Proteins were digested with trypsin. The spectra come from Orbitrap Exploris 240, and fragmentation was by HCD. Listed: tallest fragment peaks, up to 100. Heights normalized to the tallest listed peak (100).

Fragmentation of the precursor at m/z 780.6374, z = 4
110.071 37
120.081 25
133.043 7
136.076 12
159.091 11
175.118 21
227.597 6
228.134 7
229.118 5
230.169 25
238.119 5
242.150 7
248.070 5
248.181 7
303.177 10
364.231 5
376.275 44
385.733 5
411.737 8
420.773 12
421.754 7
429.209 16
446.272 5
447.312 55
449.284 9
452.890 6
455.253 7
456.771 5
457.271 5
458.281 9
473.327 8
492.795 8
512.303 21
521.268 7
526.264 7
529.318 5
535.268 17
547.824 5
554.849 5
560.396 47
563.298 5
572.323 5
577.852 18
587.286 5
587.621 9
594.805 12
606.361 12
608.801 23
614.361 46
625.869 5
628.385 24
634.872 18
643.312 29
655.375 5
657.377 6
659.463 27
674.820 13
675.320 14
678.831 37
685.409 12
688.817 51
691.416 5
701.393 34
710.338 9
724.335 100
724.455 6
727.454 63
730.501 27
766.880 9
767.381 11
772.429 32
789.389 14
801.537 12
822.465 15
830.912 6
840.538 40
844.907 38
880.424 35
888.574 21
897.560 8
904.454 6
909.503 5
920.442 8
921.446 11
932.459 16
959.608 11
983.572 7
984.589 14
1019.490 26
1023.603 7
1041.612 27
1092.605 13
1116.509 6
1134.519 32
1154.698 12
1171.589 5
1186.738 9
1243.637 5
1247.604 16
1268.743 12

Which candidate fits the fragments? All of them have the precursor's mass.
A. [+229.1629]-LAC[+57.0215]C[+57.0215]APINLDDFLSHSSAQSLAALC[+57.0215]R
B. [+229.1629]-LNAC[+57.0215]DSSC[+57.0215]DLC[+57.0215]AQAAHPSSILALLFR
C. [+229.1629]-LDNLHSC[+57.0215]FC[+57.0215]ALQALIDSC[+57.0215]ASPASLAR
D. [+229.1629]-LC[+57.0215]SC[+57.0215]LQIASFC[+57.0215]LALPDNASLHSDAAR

C, that is, [+229.1629]-LDNLHSC[+57.0215]FC[+57.0215]ALQALIDSC[+57.0215]ASPASLAR.

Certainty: 99%
Fragment annotation: 110.07 = H immonium; 120.08 = F immonium; 133.04 = C(cam) immonium; 175.12 = y1; 230.17 = cleaved tag; 411.74 = b5++; 446.27 = y4; 455.25 = b6++; 458.28 = b2; 526.26 = b7-H2O++; 535.27 = b7++; 572.32 = b3; 608.80 = b8++; 614.36 = y6; 685.41 = b4; 688.82 = b9++; 701.39 = y7; 724.34 = b10++; 772.43 = y8; 822.47 = b5; 844.91 = b12++; 880.42 = b13++; 909.50 = b6; 932.46 = y9; 1019.49 = y10; 1116.51 = y11-H2O; 1134.52 = y11; 1247.60 = y12
Likely interfering peptide: [+229.1629]-LDAVVIGSGIGGLASAAVLAK[+229.1629] (3+, m/z 780.81): 376.28 = y1; 447.31 = y2; 529.32 = b3; 560.40 = y3; 628.39 = b4; 659.46 = y4; 727.45 = b5; 730.50 = y5; 801.54 = y6; 840.54 = b6; 888.57 = y7; 897.56 = b7; 959.61 = y8; 984.59 = b8; 1041.61 = b9; 1154.70 = b10; 1186.74 = y11; 1268.74 = b12